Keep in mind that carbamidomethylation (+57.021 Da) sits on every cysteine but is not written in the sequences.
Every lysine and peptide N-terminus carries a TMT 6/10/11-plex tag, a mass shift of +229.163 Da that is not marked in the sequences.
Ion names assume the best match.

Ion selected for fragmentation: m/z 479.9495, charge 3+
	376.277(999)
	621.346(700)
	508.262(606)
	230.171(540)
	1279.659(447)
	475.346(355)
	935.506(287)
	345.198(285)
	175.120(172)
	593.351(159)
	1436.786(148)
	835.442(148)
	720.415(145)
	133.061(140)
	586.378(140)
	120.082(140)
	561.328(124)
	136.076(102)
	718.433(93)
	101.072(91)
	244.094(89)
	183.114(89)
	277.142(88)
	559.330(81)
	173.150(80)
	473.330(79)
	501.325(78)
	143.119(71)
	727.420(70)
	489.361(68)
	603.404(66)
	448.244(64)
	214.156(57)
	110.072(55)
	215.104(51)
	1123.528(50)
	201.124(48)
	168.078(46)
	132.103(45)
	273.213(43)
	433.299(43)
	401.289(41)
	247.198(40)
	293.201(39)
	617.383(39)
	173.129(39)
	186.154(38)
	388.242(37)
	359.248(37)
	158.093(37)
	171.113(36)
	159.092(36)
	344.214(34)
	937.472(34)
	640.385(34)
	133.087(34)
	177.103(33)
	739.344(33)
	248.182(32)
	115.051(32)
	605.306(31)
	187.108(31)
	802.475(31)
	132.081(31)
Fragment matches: y1 +K (376.277); y2 +V (475.346); y3 +Q (603.404); y4 +D (718.433); b1 +D (345.198); b2 +Y (508.262); b3 +L (621.346); b4 +V (720.415); b5 +D (835.442); y1-NH3 (359.248); y3-NH3 (586.378); a3 (593.351); int VD-CO (187.108); int VD (215.104); int DQ (244.094); imm. Q (101.072); imm. Y (136.076); tag ion (230.171)
Call: DYLVDQVK
How sure: 99%
Runners-up: nothing close
Precursor mass error: -1.0 ppm | Bond coverage: 7 of 7 | Protein's organism: Cupriavidus necator | Precursor neutral mass: 1436.827 Da | Specificity: one end was not made by the enzyme

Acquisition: Sample: Cupriavidus necator H16. Recorded for this sample: strain: H16; material: cells. Proteolysis was carried out with trypsin. MS/MS acquired on Q Exactive. These are deconvoluted peaks, so an ion of higher charge, the precursor included, can appear at its 1+ m/z.